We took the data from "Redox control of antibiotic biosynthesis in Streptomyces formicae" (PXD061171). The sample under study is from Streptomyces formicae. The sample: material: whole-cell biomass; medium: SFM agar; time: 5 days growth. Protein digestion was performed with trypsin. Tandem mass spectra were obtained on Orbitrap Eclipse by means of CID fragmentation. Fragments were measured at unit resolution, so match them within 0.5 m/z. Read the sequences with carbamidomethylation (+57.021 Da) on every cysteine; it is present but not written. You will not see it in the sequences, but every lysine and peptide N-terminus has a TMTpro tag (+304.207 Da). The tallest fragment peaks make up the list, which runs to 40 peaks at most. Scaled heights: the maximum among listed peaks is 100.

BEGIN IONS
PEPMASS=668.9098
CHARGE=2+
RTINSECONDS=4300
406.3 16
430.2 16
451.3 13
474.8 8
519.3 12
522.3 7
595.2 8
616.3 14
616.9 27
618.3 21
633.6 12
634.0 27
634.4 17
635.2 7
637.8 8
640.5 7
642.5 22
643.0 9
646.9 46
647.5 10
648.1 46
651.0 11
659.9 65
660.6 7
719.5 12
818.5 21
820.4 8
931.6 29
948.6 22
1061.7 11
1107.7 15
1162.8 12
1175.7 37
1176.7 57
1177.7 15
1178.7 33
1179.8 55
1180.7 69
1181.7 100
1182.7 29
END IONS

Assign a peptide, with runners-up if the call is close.
TITVTGALTR 99%

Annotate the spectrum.
  618.3 y6
  818.5 y8
  931.6 y9
  406.3 b1
  519.3 b2
  719.5 b4
  820.4 b5
  948.6 b7
  1061.7 b8
  1162.8 b9
  659.9 parent-H2O 2+

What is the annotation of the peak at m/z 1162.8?
m/z 1162.8, ion b9, the first 9 residues (TITVTGALT), charge 1+.

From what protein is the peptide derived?
Calcium-binding protein (KY5_3621c, A0A291QAC4), residues 190 to 199.

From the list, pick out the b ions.
b1, b2, b4, b5, b7, b8 and b9.